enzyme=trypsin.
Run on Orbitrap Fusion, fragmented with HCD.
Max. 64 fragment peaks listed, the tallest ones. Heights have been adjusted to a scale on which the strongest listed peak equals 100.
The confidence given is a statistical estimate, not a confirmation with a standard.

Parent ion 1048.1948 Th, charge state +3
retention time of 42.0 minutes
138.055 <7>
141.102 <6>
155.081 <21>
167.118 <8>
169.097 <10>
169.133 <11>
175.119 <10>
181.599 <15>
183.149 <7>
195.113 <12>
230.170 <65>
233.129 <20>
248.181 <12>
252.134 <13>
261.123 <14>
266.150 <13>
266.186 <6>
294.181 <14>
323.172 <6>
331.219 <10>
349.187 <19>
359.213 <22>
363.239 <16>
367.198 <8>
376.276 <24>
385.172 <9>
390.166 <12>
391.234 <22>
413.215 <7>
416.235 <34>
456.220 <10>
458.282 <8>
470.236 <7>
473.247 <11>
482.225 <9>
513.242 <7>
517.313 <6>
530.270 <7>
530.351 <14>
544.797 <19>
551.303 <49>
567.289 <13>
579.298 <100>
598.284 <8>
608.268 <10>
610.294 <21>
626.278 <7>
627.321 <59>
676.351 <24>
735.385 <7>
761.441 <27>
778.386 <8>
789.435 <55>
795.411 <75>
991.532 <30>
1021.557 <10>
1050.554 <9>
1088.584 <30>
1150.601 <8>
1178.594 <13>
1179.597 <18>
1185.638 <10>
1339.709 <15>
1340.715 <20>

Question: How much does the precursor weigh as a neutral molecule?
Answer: 3141.563 Da, the result of (m/z minus 1.00728) times 3.

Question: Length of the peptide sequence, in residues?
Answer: 30 residues.

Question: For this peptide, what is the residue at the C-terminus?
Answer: Arginine, written R.

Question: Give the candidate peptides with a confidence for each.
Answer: [TMT6plex]-EGYPLPYEPPATDGSPGPPPVPAPGPGSGR
Confidence: very high, 99%

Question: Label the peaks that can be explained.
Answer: 579.298: b3, 795.411: y9, 230.170: intact tag, 627.321: y7, 789.435: b5, 551.303: a3, 416.235: b2, 1088.584: y12, 991.532: y11, 761.441: a5, 676.351: b4, 359.213: b1, 391.234: int. PPPV, 155.081: int. PG, 610.294: y7-NH3, 233.129: int. YP-CO, 1340.715: y15 iso1, 349.187: int. PGPP, 544.797: y12++, 1179.597: b8 iso1, 1339.709: y15, 261.123: int. YP, 294.181: int. PPV, 1178.594: b8, 252.134: int. PGP, 266.150: int. PPA, 390.166: int. PYE, 195.113: int. PP, 473.247: y5, 331.219: a1, 456.220: y5-NH3, 175.119: y1, 169.097: int. PA, 1185.638: y13, 482.225: int. PPATD, 385.172: int. PATD, 167.118: int. PP-CO, 778.386: y9-NH3, 1150.601: a8, 367.198: int. PPAT, 513.242: y6-NH3, 530.270: y6, 323.172: int. PAPG, 141.102: int. PA-CO

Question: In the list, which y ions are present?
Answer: y1, y5, y6, y7, y9, y11, y12, y13 and y15.

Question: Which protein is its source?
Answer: Disks large-associated protein 3 (Dlgap3, P97838), residues 739 to 768.

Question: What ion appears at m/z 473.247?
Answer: m/z 473.247: y5, the last 5 residues (PGSGR), charge 1+.

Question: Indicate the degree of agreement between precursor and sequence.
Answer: Compared with the calculated m/z (1048.1943), the error amounts to +0.5 ppm.